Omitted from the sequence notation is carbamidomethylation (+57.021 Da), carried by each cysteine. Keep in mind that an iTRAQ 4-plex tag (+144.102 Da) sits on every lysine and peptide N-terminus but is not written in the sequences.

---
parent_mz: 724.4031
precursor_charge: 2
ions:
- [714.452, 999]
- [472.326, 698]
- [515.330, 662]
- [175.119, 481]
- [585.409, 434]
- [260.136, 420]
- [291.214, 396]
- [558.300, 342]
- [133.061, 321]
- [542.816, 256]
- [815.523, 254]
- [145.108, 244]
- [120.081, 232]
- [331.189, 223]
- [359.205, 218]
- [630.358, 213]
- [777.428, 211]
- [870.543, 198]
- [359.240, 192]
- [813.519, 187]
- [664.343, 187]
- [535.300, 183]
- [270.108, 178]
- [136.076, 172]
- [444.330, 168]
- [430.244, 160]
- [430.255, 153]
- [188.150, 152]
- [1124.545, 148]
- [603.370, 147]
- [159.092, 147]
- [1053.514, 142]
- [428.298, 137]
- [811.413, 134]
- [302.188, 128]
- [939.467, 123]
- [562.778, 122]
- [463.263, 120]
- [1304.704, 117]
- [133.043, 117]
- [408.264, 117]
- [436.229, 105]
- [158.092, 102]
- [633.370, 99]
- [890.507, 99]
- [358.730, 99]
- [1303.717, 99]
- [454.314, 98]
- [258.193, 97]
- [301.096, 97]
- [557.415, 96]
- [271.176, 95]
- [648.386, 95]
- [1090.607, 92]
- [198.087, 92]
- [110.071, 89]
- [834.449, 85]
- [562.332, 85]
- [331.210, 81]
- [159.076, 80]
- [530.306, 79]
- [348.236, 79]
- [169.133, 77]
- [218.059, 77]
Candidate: DVAQIFN[Deamidated]NILR 98%
Modified residues: deamidation on N7 | Formula: C62[13C]3H106N17[15N]O19 | Monoisotopic mass: 1446.7953 Da | Share of listed intensity explained: 30% | Backbone bonds with an ion: 8 of 10 | Source protein: Calcium-binding protein 39 (Cab39, Q06138) | Species: Mus musculus
Labelled peaks: y4 = 515.330, y1 = 175.119, b1 = 260.136, b4 = 558.300, whole tag = 145.108, F immonium = 120.081, b2 = 359.205, y5 = 630.358, y6 = 777.428, b3 = 430.244, y1-NH3 = 158.092, y7 = 890.507, y2-NH3 = 271.176, a2 = 331.210, a4 = 530.306

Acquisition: organism=Mus musculus. Sample conditions: material: sperm; itraq mix: Cmtm4 knockout and wild type. Digestion: trypsin. Measurements were performed with Q Exactive as the instrument.